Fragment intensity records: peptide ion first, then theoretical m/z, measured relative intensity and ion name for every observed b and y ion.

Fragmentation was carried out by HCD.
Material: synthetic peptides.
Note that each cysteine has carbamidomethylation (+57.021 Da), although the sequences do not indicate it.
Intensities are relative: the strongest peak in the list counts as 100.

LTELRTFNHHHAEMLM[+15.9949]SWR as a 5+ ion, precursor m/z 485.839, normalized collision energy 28
175.119 15 <y1>,
215.139 12 <b2>,
298.136 3 <y4++>,
354.679 5 <y5++>,
361.198 16 <y2>,
448.230 100 <y3>,
529.599 91 <b13+++>,
573.279 33 <b14+++>,
595.266 50 <y4>,
625.325 5 <b10++>,
708.350 7 <y5>,
793.895 36 <b13++>,
859.415 31 <b14++>

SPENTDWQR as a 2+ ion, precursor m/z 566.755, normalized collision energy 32
175.119 21 <y1>,
185.092 49 <b2>,
303.178 15 <y2>,
314.135 21 <b3>,
353.169 1 <y5++>,
428.178 7 <b4>,
474.712 1 <y7++>,
489.257 60 <y3>,
523.239 87 <y8++>,
529.225 2 <b5>,
604.284 34 <y4>,
644.252 4 <b6>,
705.331 45 <y5>,
819.374 100 <y6>,
830.332 2 <b7>,
948.417 81 <y7>,
958.390 3 <b8>,
1045.470 5 <y8>

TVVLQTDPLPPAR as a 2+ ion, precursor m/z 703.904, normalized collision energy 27
175.119 4 <y1>,
201.123 67 <b2>,
246.156 1 <y2>,
300.192 77 <b3>,
325.703 1 <y6++>,
343.209 13 <y3>,
413.276 22 <b4>,
440.262 97 <y4>,
497.769 8 <y9++>,
541.334 9 <b5>,
553.346 3 <y5>,
554.311 11 <y10++>,
603.846 9 <y11++>,
642.382 6 <b6>,
650.398 100 <y6>,
653.380 1 <y12++>,
757.409 11 <b7>,
765.425 33 <y7>,
854.462 1 <b8>,
866.473 70 <y8>,
967.546 8 <b9>,
994.532 55 <y9>,
1064.599 1 <b10>,
1107.616 39 <y10>,
1206.684 23 <y11>,
1232.688 1 <b12>

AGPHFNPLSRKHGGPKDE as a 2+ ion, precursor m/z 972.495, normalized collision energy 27
363.178 10 <b4>,
488.235 6 <y4>,
510.246 14 <b5>,
545.257 9 <y5>,
602.278 25 <y6>,
624.289 16 <b6>,
700.371 4 <b13++>,
728.881 4 <b14++>,
739.337 23 <y7>,
791.410 5 <y14++>,
841.455 30 <b16++>,
867.432 3 <y8>,
898.969 100 <b17++>,
908.466 28 <y16++>,
921.458 3 <b9>,
936.977 5 <y17++>,
1023.533 3 <y9>,
1077.559 4 <b10>,
1110.565 4 <y10>,
1205.654 21 <b11>,
1320.702 18 <y12>,
1342.713 14 <b12>,
1399.734 5 <b13>,
1434.745 9 <y13>,
1456.756 2 <b14>,
1581.813 4 <y14>

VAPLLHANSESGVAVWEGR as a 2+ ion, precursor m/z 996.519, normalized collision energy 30
175.119 7 <y1>,
232.140 12 <y2>,
268.166 7 <b3>,
361.183 2 <y3>,
381.250 13 <b4>,
494.334 15 <b5>,
547.262 15 <y4>,
631.393 18 <b6>,
646.331 3 <y5>,
702.430 13 <b7>,
717.368 10 <y6>,
749.855 33 <y14++>,
806.397 11 <y15++>,
816.473 7 <b8>,
873.458 8 <y8>,
911.466 100 <y17++>,
946.984 12 <y18++>,
960.490 10 <y9>,
1089.532 8 <y10>,
1176.564 14 <y11>,
1290.607 27 <y12>,
1346.706 4 <b14>,
1361.644 42 <y13>,
1445.775 4 <b15>,
1498.703 27 <y14>,
1611.787 3 <y15>

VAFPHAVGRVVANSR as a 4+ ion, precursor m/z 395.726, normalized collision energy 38
171.113 7 <b2>,
175.119 12 <y1>,
262.151 3 <y2>,
273.653 1 <y5++>,
376.194 3 <y3>,
389.223 41 <y11+++>,
401.238 1 <y7++>,
421.574 3 <y12+++>,
429.749 6 <y8++>,
447.231 10 <y4>,
479.283 28 <y9++>,
514.802 100 <y10++>,
546.299 9 <y5>,
552.293 1 <b5>,
583.331 49 <y11++>,
631.857 35 <y12++>,
645.368 10 <y6>,
703.389 1 <b14++>,
705.392 1 <y13++>,
801.469 1 <y7>,
858.490 1 <y8>,
957.559 1 <y9>,
1028.596 1 <y10>

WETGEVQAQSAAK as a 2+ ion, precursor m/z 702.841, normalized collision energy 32
147.113 10 <y1>,
218.150 12 <y2>,
289.187 8 <y3>,
316.129 59 <b2>,
376.219 28 <y4>,
401.725 1 <y8++>,
417.177 12 <b3>,
474.198 2 <b4>,
504.278 19 <y5>,
545.280 3 <y11++>,
575.315 44 <y6>,
603.241 4 <b5>,
703.373 59 <y7>,
802.442 47 <y8>,
830.368 1 <b7>,
901.405 1 <b8>,
931.484 15 <y9>,
988.506 42 <y10>,
1089.553 100 <y11>,
1218.596 20 <y12>

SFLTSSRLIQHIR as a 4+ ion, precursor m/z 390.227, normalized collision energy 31
175.119 20 <y1>,
213.135 1 <y3++>,
235.108 6 <b2>,
288.203 4 <y2>,
370.556 1 <y9+++>,
390.206 100 <b7++>,
404.239 6 <y10+++>,
425.262 6 <y3>,
468.299 1 <y7++>,
511.815 5 <y8++>,
553.320 7 <y4>,
555.331 39 <y9++>,
567.319 1 <b10++>,
605.854 51 <y10++>,
662.396 3 <y11++>,
779.489 2 <y6>

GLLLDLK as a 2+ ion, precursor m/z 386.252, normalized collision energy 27
147.113 9 <y1>,
171.113 23 <b2>,
260.197 40 <y2>,
284.197 7 <b3>,
301.200 10 <y5++>,
375.224 21 <y3>,
488.308 44 <y4>,
601.392 100 <y5>

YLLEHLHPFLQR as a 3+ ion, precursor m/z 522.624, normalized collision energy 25
175.119 2 <y1>,
277.155 33 <b2>,
282.169 1 <y4++>,
303.178 1 <y2>,
330.695 38 <y5++>,
390.239 2 <b3>,
399.224 3 <y6++>,
416.262 4 <y3>,
453.745 7 <b7++>,
455.767 2 <y7++>,
502.272 1 <b8++>,
519.281 1 <b4>,
524.296 18 <y8++>,
563.330 3 <y4>,
575.806 1 <b9++>,
588.817 19 <y9++>,
632.348 1 <b10++>,
645.359 100 <y10++>,
656.340 1 <b5>,
660.383 17 <y5>,
696.377 1 <b11++>,
701.901 18 <y11++>,
769.424 2 <b6>,
797.442 6 <y6>,
906.483 5 <b7>,
910.526 1 <y7>,
1047.585 1 <y8>

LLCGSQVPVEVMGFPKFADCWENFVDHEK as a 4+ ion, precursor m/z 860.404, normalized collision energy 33
147.113 36 <y1>,
227.175 100 <b2>,
276.155 19 <y2>,
387.206 41 <b3>,
413.214 52 <y3>,
528.241 34 <y4>,
627.310 42 <y5>,
659.318 24 <b6>,
758.387 37 <b7>,
774.378 38 <y6>,
888.421 49 <y7>,
894.410 33 <y22+++>,
961.431 41 <y15++>,
1017.464 27 <y8>,
1063.475 38 <y17++>,
1083.550 22 <b10>,
1128.996 30 <y18++>,
1243.051 21 <y20++>,
1333.116 20 <b23++>,
1341.112 58 <y22++>

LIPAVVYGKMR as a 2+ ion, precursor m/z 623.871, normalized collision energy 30
175.119 3 <y1>,
227.175 6 <b2>,
306.159 1 <y2>,
327.673 1 <y5++>,
377.207 1 <y6++>,
395.265 1 <b4>,
426.742 6 <y7++>,
434.254 1 <y3>,
462.260 3 <y8++>,
491.276 6 <y4>,
494.334 1 <b5>,
510.787 100 <y9++>,
567.329 1 <y10++>,
654.339 14 <y5>,
753.408 13 <y6>,
852.476 9 <y7>,
923.513 5 <y8>,
1020.566 23 <y9>

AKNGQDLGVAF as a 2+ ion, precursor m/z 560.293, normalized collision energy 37
166.086 100 <y1>,
200.139 6 <b2>,
237.123 38 <y2>,
307.648 1 <b6++>,
314.182 3 <b3>,
371.204 2 <b4>,
392.701 1 <b8++>,
442.235 1 <b9++>,
477.754 1 <b10++>,
499.262 4 <b5>,
614.289 9 <b6>,
727.373 3 <b7>,
784.395 18 <b8>,
883.463 7 <b9>,
954.500 1 <b10>

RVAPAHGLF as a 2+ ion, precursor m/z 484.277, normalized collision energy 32
166.086 5 <y1>,
256.177 1 <b2>,
279.170 2 <y2>,
316.685 38 <b6++>,
327.214 3 <b3>,
336.192 1 <y3>,
345.196 100 <b7++>,
401.738 15 <b8++>,
424.267 1 <b4>,
473.251 3 <y4>,
495.304 33 <b5>,
632.363 9 <b6>,
641.341 1 <y6>,
689.384 5 <b7>,
712.378 1 <y7>,
802.468 1 <b8>,
811.446 1 <y8>